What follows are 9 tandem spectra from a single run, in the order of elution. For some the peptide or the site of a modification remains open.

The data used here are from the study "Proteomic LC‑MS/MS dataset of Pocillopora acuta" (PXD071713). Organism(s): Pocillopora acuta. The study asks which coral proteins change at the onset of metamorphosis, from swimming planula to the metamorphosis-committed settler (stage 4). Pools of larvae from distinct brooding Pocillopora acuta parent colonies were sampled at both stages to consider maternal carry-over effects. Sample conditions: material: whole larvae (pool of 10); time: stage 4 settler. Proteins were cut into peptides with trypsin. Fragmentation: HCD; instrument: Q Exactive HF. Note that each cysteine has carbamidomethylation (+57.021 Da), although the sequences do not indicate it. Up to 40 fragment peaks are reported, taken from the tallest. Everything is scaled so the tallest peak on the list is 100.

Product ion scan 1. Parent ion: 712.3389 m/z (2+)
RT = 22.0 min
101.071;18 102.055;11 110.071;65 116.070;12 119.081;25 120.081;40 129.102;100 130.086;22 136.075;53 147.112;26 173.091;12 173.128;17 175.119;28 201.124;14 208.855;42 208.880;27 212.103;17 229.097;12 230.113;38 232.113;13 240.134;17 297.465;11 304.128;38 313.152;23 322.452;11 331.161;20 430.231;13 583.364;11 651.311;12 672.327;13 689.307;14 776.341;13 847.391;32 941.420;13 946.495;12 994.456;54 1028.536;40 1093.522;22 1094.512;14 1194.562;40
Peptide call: TQTVFSAQADAER (0.90)
Precursor mass error: -7.5 ppm; Matched intensity: 35%
Fragment annotation:
175.119: y1
847.391: y8
994.456: y9
1093.522: y10
1194.562: y11
230.113: b2
331.161: b3
430.231: b4
212.103: b2-H2O
313.152: b3-H2O
101.071: Q immonium
102.055: E immonium
120.081: F immonium

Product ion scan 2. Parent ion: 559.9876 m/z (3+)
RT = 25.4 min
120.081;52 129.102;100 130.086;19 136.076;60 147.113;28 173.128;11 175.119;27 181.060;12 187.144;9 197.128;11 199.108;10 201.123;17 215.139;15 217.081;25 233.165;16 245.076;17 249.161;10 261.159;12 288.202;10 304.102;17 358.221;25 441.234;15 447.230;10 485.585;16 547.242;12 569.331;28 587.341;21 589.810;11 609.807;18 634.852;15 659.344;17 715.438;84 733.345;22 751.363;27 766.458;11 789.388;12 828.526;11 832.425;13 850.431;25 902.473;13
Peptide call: SSKPYSTVLPTLEKK (0.90)
Precursor mass error: +3.6 ppm; Matched intensity: 52%; Protein match: VWFA domain-containing protein (PMEA_00009234, A0AAU9WQ06)
Fragment annotation:
147.113: y1
715.438: y6
358.221: y6++
828.526: y7
751.363: b7
850.431: b8
129.102: y1-H2O
130.086: y1-NH3
733.345: b7-H2O
832.425: b8-H2O
441.234: PTLE internal
569.331: PTLEK internal
136.076: Y immonium

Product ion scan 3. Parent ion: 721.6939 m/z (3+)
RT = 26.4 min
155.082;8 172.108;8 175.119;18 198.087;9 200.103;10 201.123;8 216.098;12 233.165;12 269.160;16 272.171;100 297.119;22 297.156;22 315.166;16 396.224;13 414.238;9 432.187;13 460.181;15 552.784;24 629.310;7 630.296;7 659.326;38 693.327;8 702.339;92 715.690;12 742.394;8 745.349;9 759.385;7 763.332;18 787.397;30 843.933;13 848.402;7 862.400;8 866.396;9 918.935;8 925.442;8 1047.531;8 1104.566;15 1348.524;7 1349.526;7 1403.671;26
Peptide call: QANYLGIPSDGPYKPSHYR (0.90)
Precursor mass error: +2.5 ppm; Matched intensity: 53%
Fragment annotation:
175.119: y1
659.326: y5
1047.531: y8
1104.566: y9
552.784: y9++
1403.671: y12
702.339: y12++
787.397: y14++
843.933: y15++
200.103: b2
693.327: y12-H2O++
297.119: b3-NH3
460.181: b4-NH3
629.310: b6-H2O
742.394: b7-H2O
172.108: a2
715.690: precursor-H2O+++
155.082: GP internal

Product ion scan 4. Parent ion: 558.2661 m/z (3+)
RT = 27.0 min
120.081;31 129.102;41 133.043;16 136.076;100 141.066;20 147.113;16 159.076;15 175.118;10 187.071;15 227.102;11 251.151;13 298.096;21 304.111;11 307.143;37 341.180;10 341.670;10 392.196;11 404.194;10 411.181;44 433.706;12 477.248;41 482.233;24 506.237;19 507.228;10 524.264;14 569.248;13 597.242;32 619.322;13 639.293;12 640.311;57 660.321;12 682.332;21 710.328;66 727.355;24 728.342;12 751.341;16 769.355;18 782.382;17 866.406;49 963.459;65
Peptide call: FQHSNIYYINGMGK selected as M+1 (0.85)
Matched intensity: 38%
Fragment annotation:
147.113: y1
392.196: y4
506.237: y5
619.322: y6
782.382: y7
727.355: b6
129.102: y1-H2O
597.242: b5-NH3
710.328: b6-NH3
120.081: F immonium
136.076: Y immonium

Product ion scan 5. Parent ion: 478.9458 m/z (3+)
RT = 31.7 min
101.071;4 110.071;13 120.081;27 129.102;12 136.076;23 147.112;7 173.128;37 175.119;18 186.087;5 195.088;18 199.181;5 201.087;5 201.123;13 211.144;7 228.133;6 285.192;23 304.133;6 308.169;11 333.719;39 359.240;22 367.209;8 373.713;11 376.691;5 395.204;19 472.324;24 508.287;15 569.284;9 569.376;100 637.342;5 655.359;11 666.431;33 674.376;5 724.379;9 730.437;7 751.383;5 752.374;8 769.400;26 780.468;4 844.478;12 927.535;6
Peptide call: TVGHIFNPPIIAR (0.99)
Precursor mass error: +0.9 ppm; Matched intensity: 80%
Fragment annotation:
175.119: y1
359.240: y3
472.324: y4
569.376: y5
285.192: y5++
666.431: y6
333.719: y6++
780.468: y7
927.535: y8
201.123: b2
395.204: b4
508.287: b5
655.359: b6
769.400: b7
637.342: b6-H2O
751.383: b7-H2O
752.374: b7-NH3
376.691: b7-NH3++
173.128: a2
367.209: a4
195.088: GH internal
211.144: PI internal
308.169: GHI internal
110.071: H immonium
120.081: F immonium

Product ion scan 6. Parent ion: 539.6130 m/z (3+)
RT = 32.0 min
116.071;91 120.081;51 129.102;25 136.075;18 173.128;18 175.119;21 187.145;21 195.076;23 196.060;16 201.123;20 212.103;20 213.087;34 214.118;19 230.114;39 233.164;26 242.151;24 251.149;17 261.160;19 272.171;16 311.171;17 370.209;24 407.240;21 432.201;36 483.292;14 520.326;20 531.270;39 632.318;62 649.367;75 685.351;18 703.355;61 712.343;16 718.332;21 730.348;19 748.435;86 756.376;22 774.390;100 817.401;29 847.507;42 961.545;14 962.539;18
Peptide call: NVPLQPGEAVYTGSGK (0.40) or DLNSTAQALRAEEAK (0.05)
More than one sequence is compatible with the scan.
Fragment annotation (top candidate):
214.118: b2
311.171: b3
649.367: b6
129.102: y1-H2O
432.201: y5-NH3
136.075: Y immonium
Another precursor seems to contribute: HIGVIEVVNP/2 at m/z 538.81, with y1 116.071, y2 230.114, b2 251.149, b4 407.240, b5 520.326, b7 748.435, b8 847.507, b9 961.545

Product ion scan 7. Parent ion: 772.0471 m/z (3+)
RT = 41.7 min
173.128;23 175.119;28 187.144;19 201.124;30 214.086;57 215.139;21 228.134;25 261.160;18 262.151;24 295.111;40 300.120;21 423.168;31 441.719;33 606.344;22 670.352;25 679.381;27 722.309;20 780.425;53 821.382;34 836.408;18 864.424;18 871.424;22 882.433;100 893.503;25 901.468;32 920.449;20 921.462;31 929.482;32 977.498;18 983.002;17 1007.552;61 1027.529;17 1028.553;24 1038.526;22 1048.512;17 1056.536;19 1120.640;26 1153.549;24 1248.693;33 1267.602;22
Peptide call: SPDFFQVVQLDGVPDHVGTEK (0.90)
Precursor mass error: -3.6 ppm; Matched intensity: 31%; Protein match: Uncharacterized protein (pdam_00012809, A0A3M6T7Y9)
Fragment annotation:
670.352: y6
882.433: y8
441.719: y8++
1038.526: y10
1153.549: y11
300.120: b3
722.309: b6
821.382: b7
920.449: b8
1048.512: b9
864.424: y8-H2O
1056.536: y19-H2O++

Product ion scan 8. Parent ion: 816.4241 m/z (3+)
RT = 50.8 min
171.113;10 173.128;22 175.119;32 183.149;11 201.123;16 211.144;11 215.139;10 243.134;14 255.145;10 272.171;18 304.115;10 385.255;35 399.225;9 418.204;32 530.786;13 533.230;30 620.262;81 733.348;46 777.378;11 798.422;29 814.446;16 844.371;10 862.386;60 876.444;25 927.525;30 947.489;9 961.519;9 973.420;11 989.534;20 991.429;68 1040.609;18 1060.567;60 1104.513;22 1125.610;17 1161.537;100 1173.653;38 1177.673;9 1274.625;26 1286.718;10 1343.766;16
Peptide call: YKELQDVIAILGLEELSDQDR (0.99)
Precursor mass error: -3.5 ppm; Matched intensity: 76%; Protein match: ATP synthase subunit beta (pdam_00025797, A0A3M6T4N5)
Fragment annotation:
175.119: y1
418.204: y3
533.230: y4
620.262: y5
733.348: y6
862.386: y7
991.429: y8
1104.513: y9
1161.537: y10
1274.625: y11
777.378: b6
876.444: b7
989.534: b8
1060.567: b9
530.786: b9++
1173.653: b10
1343.766: b12
844.371: y7-H2O
973.420: y8-H2O
171.113: LG internal
173.128: LS-CO internal
201.123: LS internal
215.139: EL-CO internal
243.134: EL internal
399.225: DVIA internal

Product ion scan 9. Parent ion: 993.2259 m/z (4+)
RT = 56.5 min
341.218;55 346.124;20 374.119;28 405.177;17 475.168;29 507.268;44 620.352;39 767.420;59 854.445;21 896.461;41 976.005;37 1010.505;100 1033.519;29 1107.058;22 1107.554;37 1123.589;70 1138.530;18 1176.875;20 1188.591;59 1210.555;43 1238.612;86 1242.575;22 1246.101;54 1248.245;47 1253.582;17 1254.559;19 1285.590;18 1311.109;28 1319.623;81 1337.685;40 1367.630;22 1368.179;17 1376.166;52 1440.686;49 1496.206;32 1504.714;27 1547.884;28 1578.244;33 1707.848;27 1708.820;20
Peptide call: VQLTDEEFQELFDYFDKDKGGQVDINEFINAFR (0.99)
Precursor mass error: +0.0 ppm; Matched intensity: 87%; Protein match: EF-hand domain-containing protein (pdam_00013250, A0A3M6TII7)
Fragment annotation:
507.268: y4
620.352: y5
767.420: y6
896.461: y7
1010.505: y8
1123.589: y9
1238.612: y10
1337.685: y11
854.445: y15++
976.005: y17++
1033.519: y18++
1107.058: y19++
1188.591: y20++
1246.101: y21++
1319.623: y22++
1376.166: y23++
1440.686: y24++
1504.714: y25++
1578.244: y26++
1138.530: y28+++
1176.875: y29+++
1210.555: y30+++
1248.245: y31+++
341.218: b3
1311.109: y22-NH3++
1496.206: y25-NH3++
346.124: TDE internal
374.119: DEE internal
405.177: EFQ internal
475.168: TDEE internal
1107.554: y19++ iso1